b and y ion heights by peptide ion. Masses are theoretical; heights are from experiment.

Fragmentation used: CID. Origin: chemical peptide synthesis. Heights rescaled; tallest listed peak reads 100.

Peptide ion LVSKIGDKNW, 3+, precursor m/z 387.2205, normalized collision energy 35
205.097	1	y1
213.160	8	b2
224.121	1	y3++
271.189	1	b5++
281.635	1	y4++
299.700	1	b6++
300.192	1	b3
310.145	1	y5++
319.140	1	y2
357.213	1	b7++
366.687	1	y6++
421.261	1	b8++
428.287	1	b4
430.735	1	y7++
447.235	1	y3
474.251	100	y8++
478.282	1	b9++
523.785	16	y9++
541.371	1	b5
562.262	1	y4
598.392	1	b6
619.283	1	y5
713.419	1	b7
732.367	1	y6
841.514	1	b8
860.462	1	y7

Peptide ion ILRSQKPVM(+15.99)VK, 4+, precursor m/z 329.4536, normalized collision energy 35
123.594	1	y2++
147.113	2	y1
227.175	4	b2
242.826	1	b6+++
246.181	1	y2
246.646	1	y4++
275.176	1	b7+++
282.502	1	y7+++
295.173	10	y5++
299.687	16	b5++
311.513	1	y8+++
359.220	1	y6++
363.735	100	b6++
383.277	1	b3
390.234	1	b10+++
401.241	86	y10+++
412.261	1	b7++
423.249	1	y7++
461.795	1	b8++
466.765	2	y8++
470.309	1	b4
492.285	1	y4
535.313	2	b9++
544.816	1	y9++
584.847	1	b10++
589.338	16	y5
598.367	1	b5
601.358	1	y10++
717.433	1	y6
845.491	1	y7

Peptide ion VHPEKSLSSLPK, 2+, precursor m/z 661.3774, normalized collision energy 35
237.135	28	b2
244.166	5	y2
322.703	1	y6++
334.187	1	b3
357.250	1	y3
366.219	1	y7++
396.224	1	b7++
430.266	1	y8++
444.282	1	y4
463.230	1	b4
483.256	1	b9++
494.787	1	y9++
531.314	3	y5
539.798	1	b10++
543.314	17	y10++
588.325	8	b11++
591.325	2	b5
611.843	8	y11++
644.398	11	y6
678.357	1	b6
731.430	4	y7
791.441	1	b7
859.525	3	y8
878.473	1	b8
965.505	1	b9
988.567	1	y9
1078.589	6	b10
1085.620	100	y10
1175.642	5	b11

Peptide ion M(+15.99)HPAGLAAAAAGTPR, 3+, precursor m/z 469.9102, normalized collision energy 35
143.054	1	b2++
175.119	1	y1
187.113	1	y3++
227.099	1	b4++
251.143	1	y5++
272.172	5	y2
285.102	1	b2
286.661	2	y6++
312.152	1	b6++
322.180	2	y7++
347.671	2	b7++
373.219	9	y3
383.189	14	b8++
393.217	1	y9++
418.708	44	b9++
430.241	68	y4
449.759	1	y10++
454.226	92	b10++
478.270	1	y11++
489.745	100	b11++
501.278	24	y5
513.788	1	y12++
518.256	22	b12++
562.315	1	y13++
568.779	10	b13++
572.315	11	y6
617.306	1	b14++
623.297	1	b6
630.844	1	y14++
643.352	2	y7
694.334	3	b7
714.389	1	y8
765.371	6	b8
836.408	5	b9
907.445	1	b10
1035.504	1	b12

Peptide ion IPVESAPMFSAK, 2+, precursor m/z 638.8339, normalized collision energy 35
211.144	4	b2
218.150	1	y2
305.182	2	y3
310.213	3	b3
340.675	1	y6++
376.194	2	y7++
439.255	5	b4
452.250	2	y4
484.231	4	y9++
526.287	3	b5
533.766	2	y10++
582.292	100	y11++
597.324	5	b6
680.344	23	y6
694.377	1	b7
751.381	10	y7
825.417	2	b8
838.413	28	y8
967.455	34	y9
972.486	2	b9
1059.518	1	b10
1066.524	23	y10
1130.555	2	b11
1163.577	4	y11

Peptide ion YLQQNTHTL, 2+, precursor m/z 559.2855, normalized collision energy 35
233.150	8	y2
277.155	46	b2
357.182	4	y6++
370.208	16	y3
405.213	29	b3
421.212	100	y7++
443.214	4	b7++
471.256	23	y4
477.754	21	y8++
493.738	38	b8++
533.272	22	b4
585.299	34	y5
647.315	10	b5
713.358	60	y6
748.362	9	b6
841.416	97	y7
885.421	12	b7
954.500	5	y8
986.469	1	b8

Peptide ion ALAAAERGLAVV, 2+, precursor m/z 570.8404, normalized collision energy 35
185.128	1	b2
217.155	5	y2
256.166	1	b3
288.192	4	y3
327.203	1	b4
342.195	1	b7++
372.224	1	y7++
398.240	2	b5
401.276	1	y4
407.743	1	y8++
427.248	3	b9++
443.261	1	y9++
458.297	1	y5
462.767	26	b10++
478.780	1	y10++
512.301	100	b11++
527.282	1	b6
535.322	1	y11++
614.398	1	y6
683.383	3	b7
740.405	1	b8
743.441	2	y7
814.478	3	y8
853.489	19	b9
885.515	1	y9
924.526	32	b10
956.552	2	y10
1023.595	3	b11